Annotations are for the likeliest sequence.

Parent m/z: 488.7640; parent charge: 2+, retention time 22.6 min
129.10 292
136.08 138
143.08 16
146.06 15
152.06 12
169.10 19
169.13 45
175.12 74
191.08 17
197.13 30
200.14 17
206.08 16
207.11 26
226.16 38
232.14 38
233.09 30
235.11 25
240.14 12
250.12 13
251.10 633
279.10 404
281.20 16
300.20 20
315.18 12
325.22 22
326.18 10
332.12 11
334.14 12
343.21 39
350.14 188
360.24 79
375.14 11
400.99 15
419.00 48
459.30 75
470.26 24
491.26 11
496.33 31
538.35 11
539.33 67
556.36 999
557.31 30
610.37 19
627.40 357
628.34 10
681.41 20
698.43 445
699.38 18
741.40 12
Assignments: 175.12 -> y1 +R, 232.14 -> y2 +G, 360.24 -> y3 +K, 459.30 -> y4 +V, 556.36 -> y5 +P, 627.40 -> y6 +A, 698.43 -> y7 +A, 279.10 -> b2 +DY, 350.14 -> b3 +A, 343.21 -> y3-NH3, 539.33 -> y5-NH3, 610.37 -> y6-NH3, 681.41 -> y7-NH3, 332.12 -> b3-H2O, 251.10 -> a2, 143.08 -> int. AA, 169.10 -> int. AP, 169.13 -> int. PV-CO, 197.13 -> int. PV, 207.11 -> int. YA-CO, 235.11 -> int. YA, 240.14 -> int. AAP, 325.22 -> int. PVK, 136.08 -> imm(Y)
Shortlist:
  DYAAPVKGR: near certain
Modified residues: none
Formula: C43H69N13O13
Mass error: -0.3 ppm
Intensity explained: 84%
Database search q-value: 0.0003
From protein: Immunoglobulin heavy variable 3-15 (IGHV3-15, A0A0B4J1V0)
Residues: 80-88
Organism: Homo sapiens
Precursor neutral mass: 975.513 Da
Residues the ladder does not order: D1-Y2

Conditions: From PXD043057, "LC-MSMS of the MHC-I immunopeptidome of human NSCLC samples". The sample was prepared from Homo sapiens. Conditions of this sample: material: lung tumor tissue; clinical group: non-small cell lung carcinoma; extract: MHC class I immunoprecipitation (W6/32), eluted peptides. Keep in mind that nobody digested this sample with a protease before measuring it. Instrument: orbitrap.